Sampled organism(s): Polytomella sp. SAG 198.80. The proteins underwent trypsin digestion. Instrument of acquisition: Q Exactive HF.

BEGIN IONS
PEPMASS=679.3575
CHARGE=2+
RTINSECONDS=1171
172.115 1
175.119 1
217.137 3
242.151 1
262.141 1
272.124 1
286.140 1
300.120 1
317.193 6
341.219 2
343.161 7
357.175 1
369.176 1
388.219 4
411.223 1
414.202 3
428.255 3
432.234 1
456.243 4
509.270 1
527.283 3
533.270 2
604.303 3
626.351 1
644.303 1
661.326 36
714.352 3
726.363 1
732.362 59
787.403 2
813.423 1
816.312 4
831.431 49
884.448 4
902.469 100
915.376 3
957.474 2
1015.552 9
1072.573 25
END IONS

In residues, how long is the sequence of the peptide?
A total of 15 residues.

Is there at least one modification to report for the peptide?
No reportable modification.

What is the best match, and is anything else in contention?
ADVGIAVAGATDAAR
Est. probability: 99%

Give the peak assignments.
175.119 y1+; 242.151 int(GIA); 272.124 int(DVG); 286.140 b3+; 317.193 y3+; 341.219 int(VGIA); 343.161 b4+; 456.243 b5+; 509.270 b6-H2O+; 527.283 b6+; 533.270 y5+; 604.303 y6+; 626.351 b7+; 644.303 y7-NH3+; 661.326 y7+; 714.352 y8-H2O+; 732.362 y8+; 813.423 y9-H2O+; 831.431 y9+; 902.469 y10+; 1015.552 y11+; 1072.573 y12+

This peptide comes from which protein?
Plasma membrane ATPase (PPAR00522_LOCUS13731, A0A7S0V2Q9, Polytomella parva), residues 610 to 624.

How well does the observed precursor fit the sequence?
Error in ppm: +0.5 (calculated m/z 679.3571).

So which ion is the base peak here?
Ion y10+ is the peak at m/z 902.469: the last 10 residues (AVAGATDAAR), charge 1+.

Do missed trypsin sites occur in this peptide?
Missed cleavages: none.